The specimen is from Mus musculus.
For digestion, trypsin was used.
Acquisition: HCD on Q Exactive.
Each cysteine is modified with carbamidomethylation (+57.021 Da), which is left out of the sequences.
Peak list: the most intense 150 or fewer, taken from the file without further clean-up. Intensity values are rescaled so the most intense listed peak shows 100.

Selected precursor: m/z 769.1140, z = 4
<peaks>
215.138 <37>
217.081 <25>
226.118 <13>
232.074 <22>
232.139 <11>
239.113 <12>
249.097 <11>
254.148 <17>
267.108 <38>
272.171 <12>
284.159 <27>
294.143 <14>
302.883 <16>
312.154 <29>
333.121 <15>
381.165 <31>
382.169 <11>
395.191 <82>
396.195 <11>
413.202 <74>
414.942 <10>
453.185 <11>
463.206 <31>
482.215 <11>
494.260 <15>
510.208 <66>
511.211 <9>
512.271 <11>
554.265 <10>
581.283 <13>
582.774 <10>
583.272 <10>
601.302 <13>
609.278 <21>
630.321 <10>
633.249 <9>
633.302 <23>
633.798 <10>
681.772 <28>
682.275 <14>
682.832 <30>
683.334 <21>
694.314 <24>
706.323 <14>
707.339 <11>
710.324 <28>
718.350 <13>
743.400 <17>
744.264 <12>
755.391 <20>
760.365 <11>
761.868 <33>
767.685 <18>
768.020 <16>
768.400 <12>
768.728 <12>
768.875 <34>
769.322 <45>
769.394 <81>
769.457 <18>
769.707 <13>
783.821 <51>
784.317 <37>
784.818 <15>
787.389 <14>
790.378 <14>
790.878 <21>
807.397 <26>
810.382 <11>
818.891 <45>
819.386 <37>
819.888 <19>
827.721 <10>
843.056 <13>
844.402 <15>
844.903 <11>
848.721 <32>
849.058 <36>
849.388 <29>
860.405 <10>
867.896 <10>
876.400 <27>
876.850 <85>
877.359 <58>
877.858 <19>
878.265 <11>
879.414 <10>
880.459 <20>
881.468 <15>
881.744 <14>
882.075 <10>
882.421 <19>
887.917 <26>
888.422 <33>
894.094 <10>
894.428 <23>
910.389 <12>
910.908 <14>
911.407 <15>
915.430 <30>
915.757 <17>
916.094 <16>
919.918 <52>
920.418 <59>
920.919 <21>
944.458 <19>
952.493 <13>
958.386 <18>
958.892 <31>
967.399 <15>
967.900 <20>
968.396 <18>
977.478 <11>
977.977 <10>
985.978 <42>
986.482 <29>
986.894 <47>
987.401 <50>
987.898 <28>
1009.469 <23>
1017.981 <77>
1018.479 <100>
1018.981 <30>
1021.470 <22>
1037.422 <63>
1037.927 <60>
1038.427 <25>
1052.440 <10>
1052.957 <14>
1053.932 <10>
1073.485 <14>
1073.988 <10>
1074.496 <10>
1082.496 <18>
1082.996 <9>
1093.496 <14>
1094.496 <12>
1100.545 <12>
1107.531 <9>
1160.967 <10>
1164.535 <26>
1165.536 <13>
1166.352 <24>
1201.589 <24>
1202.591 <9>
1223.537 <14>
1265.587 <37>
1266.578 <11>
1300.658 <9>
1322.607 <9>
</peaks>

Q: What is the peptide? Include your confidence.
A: ESITVGWHEPVSN[+0.9840]GGSAVTGYHLEM[+15.9949]KDR
Probability: 99%

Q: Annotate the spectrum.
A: b2 = 217.081; internal PVS = 284.159; b3-18 = 312.154; internal GWH = 381.165; internal GWH isotope = 382.169; b4-18 = 413.202; internal WHE = 453.185; internal GWHE = 510.208; internal GWHE isotope = 511.211; b5-18 = 512.271; y8^2 = 554.265; y9^2 = 582.774; y9^2 isotope = 583.272; y10-64^2 = 601.302; y5-64 = 630.321; y10^2 = 633.302; y10^2 isotope = 633.798; y11^2 = 682.832; y11^2 isotope = 683.334; y5 = 694.314; b13-18^2 = 710.324; y12^2 = 718.350; y6-64 = 743.400; y13^2 = 761.868; y14^2 = 790.378; y14^2 isotope = 790.878; y6 = 807.397; y15-17^2 = 810.382; y15^2 = 818.891; y15^2 isotope = 819.386; y15^2 2nd isotope = 819.888; y16-64^2 = 844.402; y16-64^2 isotope = 844.903; y23^3 = 848.721; y23^3 isotope = 849.058; y23^3 2nd isotope = 849.388; y16-17^2 = 867.896; y16^2 = 876.400; y7-64 = 880.459; y7-64 isotope = 881.468; y24^3 = 881.744; y24^3 isotope = 882.075; y17-64^2 = 887.917; y17-64^2 isotope = 888.422; y17-18^2 = 910.908; y17-18^2 isotope = 911.407; y25^3 = 915.430; y25^3 isotope = 915.757; y25^3 2nd isotope = 916.094; y17^2 = 919.918; y17^2 isotope = 920.418; y17^2 2nd isotope = 920.919; y7 = 944.458; y19-64^2 = 985.978; y19-64^2 isotope = 986.482; y19-17^2 = 1009.469; y19^2 = 1017.981; y19^2 isotope = 1018.479; y19^2 2nd isotope = 1018.981; b9-18 = 1021.470; y20-18^2 = 1073.485; y20-18^2 isotope = 1073.988; y20-18^2 2nd isotope = 1074.496; y20^2 = 1082.496; y20^2 isotope = 1082.996; y9-64 = 1100.545; y8 = 1107.531; y9 = 1164.535; y9 isotope = 1165.536; y10-64 = 1201.589; y10-64 isotope = 1202.591; y10 = 1265.587; y11-64 = 1300.658